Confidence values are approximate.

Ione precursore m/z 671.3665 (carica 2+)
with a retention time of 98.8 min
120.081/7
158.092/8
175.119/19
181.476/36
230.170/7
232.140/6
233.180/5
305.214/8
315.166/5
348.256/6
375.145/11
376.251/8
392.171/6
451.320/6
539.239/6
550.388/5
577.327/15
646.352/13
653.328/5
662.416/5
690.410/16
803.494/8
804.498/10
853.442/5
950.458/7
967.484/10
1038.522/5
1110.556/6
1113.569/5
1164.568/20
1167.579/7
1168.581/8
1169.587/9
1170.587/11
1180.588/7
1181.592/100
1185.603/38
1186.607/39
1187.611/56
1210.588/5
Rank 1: [+304.2071]-ANSILFC[+57.0215]GR (80%); or [+304.2071]-TNGILFC[+57.0215]GR (15%)
Precursor neutral mass: 1340.718 Da
Labelled peaks, assuming the first:
120.081/7 = immonium F
158.092/8 = y1-NH3
175.119/19 = y1
181.476/36 = ?
230.170/7 = ?
232.140/6 = y2
233.180/5 = ?
305.214/8 = whole tag
315.166/5 = internal NSI
348.256/6 = a1
375.145/11 = y3-NH3
376.251/8 = b1
392.171/6 = y3
451.320/6 = ?
539.239/6 = y4
550.388/5 = ?
577.327/15 = b3
646.352/13 = ?
653.328/5 = ?
662.416/5 = a4
690.410/16 = b4
803.494/8 = b5
804.498/10 = ?
853.442/5 = ?
950.458/7 = ?
967.484/10 = ?
1038.522/5 = ?
1110.556/6 = ?
1113.569/5 = ?
1164.568/20 = ?
1167.579/7 = ?
1168.581/8 = ?
1169.587/9 = ?
1170.587/11 = ?
1180.588/7 = ?
1181.592/100 = ?
1185.603/38 = ?
1186.607/39 = ?
1187.611/56 = ?
1210.588/5 = ?

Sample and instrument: The study's record names Homo sapiens and Mus musculus. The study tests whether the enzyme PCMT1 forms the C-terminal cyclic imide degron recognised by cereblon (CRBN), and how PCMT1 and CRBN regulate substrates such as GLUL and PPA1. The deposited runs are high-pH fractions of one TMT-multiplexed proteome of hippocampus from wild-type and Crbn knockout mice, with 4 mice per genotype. Conditions of this sample: run type: fraction series; material: hippocampus; tmt channels: wild type and Crbn knockout mice (4 each); fraction: 4. Proteins were proteolysed with trypsin. MS instrument: Orbitrap Eclipse | fragmentation: HCD.